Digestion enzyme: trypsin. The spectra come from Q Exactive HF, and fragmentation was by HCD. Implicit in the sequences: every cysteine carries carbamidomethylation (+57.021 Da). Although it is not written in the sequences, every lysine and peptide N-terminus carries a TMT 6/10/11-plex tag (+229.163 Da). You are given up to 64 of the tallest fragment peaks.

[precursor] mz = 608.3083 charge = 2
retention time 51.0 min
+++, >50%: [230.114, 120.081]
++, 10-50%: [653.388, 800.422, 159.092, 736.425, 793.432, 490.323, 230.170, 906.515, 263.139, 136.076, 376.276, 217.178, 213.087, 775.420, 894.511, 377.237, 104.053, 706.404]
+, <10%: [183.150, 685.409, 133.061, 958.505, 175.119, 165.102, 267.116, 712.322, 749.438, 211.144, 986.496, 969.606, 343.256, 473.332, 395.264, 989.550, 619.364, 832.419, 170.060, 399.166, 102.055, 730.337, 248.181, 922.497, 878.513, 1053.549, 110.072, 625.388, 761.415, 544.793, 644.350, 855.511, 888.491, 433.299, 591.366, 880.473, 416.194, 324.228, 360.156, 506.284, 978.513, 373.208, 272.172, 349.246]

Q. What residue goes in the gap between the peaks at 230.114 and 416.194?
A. The spacing comes out at 186.080. That corresponds to tryptophan (W), residue mass 186.079.

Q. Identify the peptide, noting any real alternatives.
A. FLYM(ox)WPN, probability 0.99

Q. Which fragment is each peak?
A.
m/z 104.053: Imm-M
m/z 120.081: Imm-F
m/z 133.061: y1
m/z 136.076: Imm-Y
m/z 159.092: Imm-W
m/z 213.087: y2-NH3
m/z 230.114: y2
m/z 230.170: whole tag
m/z 349.246: a1
m/z 377.237: b1
m/z 399.166: y3-NH3
m/z 416.194: y3
m/z 490.323: b2
m/z 625.388: a3
m/z 653.388: b3
m/z 736.425: b4-CH4SO
m/z 800.422: b4
m/z 922.497: b5-CH4SO
m/z 958.505: a5
m/z 986.496: b5

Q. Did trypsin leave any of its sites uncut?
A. No.

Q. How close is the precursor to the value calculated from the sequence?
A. A theoretical m/z of 608.3071 puts the error at +1.9 ppm.